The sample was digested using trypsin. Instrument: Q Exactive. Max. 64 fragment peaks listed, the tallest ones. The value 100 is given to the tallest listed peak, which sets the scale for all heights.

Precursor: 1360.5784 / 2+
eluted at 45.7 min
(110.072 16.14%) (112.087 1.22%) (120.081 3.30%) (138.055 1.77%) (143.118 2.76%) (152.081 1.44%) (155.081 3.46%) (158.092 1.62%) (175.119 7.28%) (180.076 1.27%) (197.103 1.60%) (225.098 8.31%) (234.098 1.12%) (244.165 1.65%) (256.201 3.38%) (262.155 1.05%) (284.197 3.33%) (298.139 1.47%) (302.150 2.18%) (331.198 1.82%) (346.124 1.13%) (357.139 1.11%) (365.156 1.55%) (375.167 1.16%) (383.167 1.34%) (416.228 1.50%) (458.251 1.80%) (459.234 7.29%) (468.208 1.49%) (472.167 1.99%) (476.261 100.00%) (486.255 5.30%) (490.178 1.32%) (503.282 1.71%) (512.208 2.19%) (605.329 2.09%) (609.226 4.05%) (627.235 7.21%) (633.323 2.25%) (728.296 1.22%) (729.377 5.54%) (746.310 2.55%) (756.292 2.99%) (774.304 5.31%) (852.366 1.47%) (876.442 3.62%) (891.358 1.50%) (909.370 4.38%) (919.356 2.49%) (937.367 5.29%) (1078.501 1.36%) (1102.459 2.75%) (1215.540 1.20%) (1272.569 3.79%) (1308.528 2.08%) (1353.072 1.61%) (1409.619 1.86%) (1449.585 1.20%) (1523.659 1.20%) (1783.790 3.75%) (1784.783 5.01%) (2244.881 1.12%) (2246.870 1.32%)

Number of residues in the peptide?
23 amino acid residues.

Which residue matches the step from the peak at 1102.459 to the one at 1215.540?
The two peaks differ by 113.081; this matches leucine or isoleucine (L/I), residue mass 113.084.

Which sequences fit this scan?
- HSGTEDFYPYNHGISYTC[+57.0215]DPGFR - 99%

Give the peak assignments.
175.119 = y1, 476.261 = y4, 852.366 = y7, 1102.459 = y9, 1215.540 = y10, 1272.569 = y11, 1409.619 = y12, 1523.659 = y13, 1783.790 = y15, 225.098 = b2, 383.167 = b4, 512.208 = b5, 627.235 = b6, 774.304 = b7, 937.367 = b8, 2244.881 = b19, 158.092 = y1-17, 458.251 = y4-18, 459.234 = y4-17, 365.156 = b4-18, 609.226 = b6-18, 756.292 = b7-18, 919.356 = b8-18, 197.103 = a2, 746.310 = a7, 909.370 = a8, 155.081 = internal PG, 302.150 = internal PGF, 346.124 = internal TED, 375.167 = internal PYN, 110.072 = imm. H, 112.087 = imm. R-17, 120.081 = imm. F, 1784.783 = y15 iso1

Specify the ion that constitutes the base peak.
m/z 476.261 = y4; the last 4 residues (PGFR), charge 1+.

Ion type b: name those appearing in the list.
b2, b4, b5, b6, b7, b8 and b19.